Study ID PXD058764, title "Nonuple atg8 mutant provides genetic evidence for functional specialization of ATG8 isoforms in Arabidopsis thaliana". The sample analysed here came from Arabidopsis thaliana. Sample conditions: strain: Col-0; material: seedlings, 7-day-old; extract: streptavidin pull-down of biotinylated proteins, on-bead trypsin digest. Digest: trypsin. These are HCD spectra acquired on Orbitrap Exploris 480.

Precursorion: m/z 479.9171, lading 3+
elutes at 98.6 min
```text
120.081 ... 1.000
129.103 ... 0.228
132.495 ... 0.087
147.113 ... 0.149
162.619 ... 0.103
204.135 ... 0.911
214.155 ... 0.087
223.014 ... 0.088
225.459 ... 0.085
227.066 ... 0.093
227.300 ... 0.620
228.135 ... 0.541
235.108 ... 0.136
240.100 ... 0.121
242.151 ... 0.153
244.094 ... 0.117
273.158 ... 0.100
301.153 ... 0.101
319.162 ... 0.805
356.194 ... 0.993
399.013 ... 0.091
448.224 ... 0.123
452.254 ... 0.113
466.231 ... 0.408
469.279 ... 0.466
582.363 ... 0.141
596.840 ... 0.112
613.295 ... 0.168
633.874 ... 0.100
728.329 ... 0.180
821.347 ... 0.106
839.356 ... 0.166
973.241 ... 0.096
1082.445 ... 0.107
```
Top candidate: VQQLLQDFFN(+0.98)GK (prob. 99%)
Formula: C66H100N16O20 | Monoisotopic mass: 1436.7300 Da | Backbone bonds with an ion: 10 of 11
Marked peaks: 147.11 [y1] | 204.14 [y2] | 319.16 [y3] | 466.23 [y4] | 613.30 [y5] | 728.33 [y6] | 228.14 [b2] | 356.19 [b3] | 469.28 [b4] | 582.36 [b5] | 129.10 [y1-H2O] | 301.15 [y3-H2O] | 448.22 [y4-H2O] | 839.36 [y7-NH3] | 452.25 [b4-NH3] | 214.16 [int. QL-CO] | 242.15 [int. QL] | 244.09 [int. QD] | 120.08 [F immonium]